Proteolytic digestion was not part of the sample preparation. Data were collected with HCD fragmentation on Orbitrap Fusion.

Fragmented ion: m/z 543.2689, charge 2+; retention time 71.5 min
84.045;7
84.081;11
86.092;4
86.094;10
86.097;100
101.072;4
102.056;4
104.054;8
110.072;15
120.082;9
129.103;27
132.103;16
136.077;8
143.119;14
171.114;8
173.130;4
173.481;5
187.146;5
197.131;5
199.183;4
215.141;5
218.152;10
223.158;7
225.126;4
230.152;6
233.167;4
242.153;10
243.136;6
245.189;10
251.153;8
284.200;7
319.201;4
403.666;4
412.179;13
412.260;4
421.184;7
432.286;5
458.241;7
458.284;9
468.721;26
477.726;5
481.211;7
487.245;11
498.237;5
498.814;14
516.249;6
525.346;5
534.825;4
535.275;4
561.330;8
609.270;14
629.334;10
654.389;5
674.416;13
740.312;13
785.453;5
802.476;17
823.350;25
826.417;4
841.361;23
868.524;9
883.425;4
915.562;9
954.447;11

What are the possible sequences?
HLDDQMTLL
Probability: 99%
Other contenders: none in contention

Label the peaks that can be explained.
132.103 y1+ | 245.189 y2+ | 251.153 b2+ | 481.211 b4+ | 609.270 b5+ | 740.312 b6+ | 841.361 b7+ | 421.184 b7++ | 954.447 b8+ | 477.726 b8++ | 823.350 b7-H2O+ | 412.179 b7-H2O++ | 468.721 b8-H2O++ | 223.158 a2+ | 187.146 int(TL-CO) | 197.131 int(TL-H2O) | 215.141 int(TL) | 84.045 imm. Q-NH3 | 86.097 imm. L/I | 101.072 imm. Q | 104.054 imm. M | 110.072 imm. H
Further peaks fit a co-eluting peptide: GLIQIELTKA/2 at m/z 543.33, with 171.114 b2+ | 218.152 y2+ | 284.200 b3+ | 319.201 y3+ | 412.260 b4+ | 432.286 y4+ | 525.346 b5+ | 561.330 y5+ | 654.389 b6+ | 674.416 y6+ | 802.476 y7+ | 868.524 b8+ | 915.562 y8+